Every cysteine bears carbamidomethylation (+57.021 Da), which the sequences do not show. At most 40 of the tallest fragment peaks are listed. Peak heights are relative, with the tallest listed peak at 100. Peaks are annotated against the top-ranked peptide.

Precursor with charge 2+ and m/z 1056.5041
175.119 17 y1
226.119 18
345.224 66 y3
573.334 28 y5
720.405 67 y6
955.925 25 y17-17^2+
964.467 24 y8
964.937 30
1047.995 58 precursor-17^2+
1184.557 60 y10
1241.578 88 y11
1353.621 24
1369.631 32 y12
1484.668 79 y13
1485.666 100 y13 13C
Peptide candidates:
- AISNNKDQGGYEDFVEGLR | very strong
Chemical formula: C90H138N26O33; Calculated mass: 2110.9920 Da; Mass error: +0.8 ppm; Matched intensity: 90%; Organism: Mus musculus; Specificity: one end was not made by the enzyme; Order not shown by the fragments: A1-K6, G10-Y11, E12-D13, V15-E16, G17-L18

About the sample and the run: The sample derives from Mus musculus. Laser microdissection of type I and II soleus fiber sarcoplasm; formic acid lysis, reduction/alkylation, tryptic digestion; ~200 ng peptides on UltiMate 3000 nano LC coupled to Q Exactive, label-free DDA; Mascot search, spectral counting. Proteins were cut into peptides with trypsin. Recorded on Q Exactive.